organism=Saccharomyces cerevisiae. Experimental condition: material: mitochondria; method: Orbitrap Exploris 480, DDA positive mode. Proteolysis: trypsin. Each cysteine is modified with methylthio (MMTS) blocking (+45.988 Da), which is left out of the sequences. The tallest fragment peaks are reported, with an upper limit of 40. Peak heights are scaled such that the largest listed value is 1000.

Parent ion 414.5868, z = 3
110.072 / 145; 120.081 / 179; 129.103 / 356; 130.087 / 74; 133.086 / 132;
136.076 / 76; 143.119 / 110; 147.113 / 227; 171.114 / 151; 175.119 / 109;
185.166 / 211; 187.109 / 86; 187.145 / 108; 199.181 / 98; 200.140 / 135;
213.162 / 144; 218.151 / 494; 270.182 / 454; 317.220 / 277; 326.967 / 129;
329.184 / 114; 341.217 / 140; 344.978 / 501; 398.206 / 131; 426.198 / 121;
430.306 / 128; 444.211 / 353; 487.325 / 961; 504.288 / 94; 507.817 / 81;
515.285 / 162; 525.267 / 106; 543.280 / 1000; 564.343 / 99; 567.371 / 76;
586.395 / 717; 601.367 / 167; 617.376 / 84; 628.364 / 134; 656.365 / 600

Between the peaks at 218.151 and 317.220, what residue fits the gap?
That is a gap of 99.069, so it matches valine (V) (residue mass 99.068).

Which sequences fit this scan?
KAEDVLVGLVAK
Probability: 0.99
Close rivals: n/a

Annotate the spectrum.
129.103  y1-H2O
130.087  y1-NH3
143.119  internal-GL-CO
147.113  y1
171.114  internal-GL
185.166  internal-VL-CO
200.140  b2
213.162  internal-VL
218.151  y2
270.182  internal-LVG
317.220  y3
329.184  b3
341.217  internal-GLVA
426.198  b4-H2O
430.306  y4
444.211  b4
487.325  y5
515.285  a5
525.267  b5-H2O
543.280  b5
586.395  y6
656.365  b6

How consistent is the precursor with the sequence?
The calculated m/z equals 414.5870; accordingly, the error equals -0.4 ppm.

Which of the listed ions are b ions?
b2, b3, b4, b5 and b6.

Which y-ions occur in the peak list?
y1, y2, y3, y4, y5 and y6.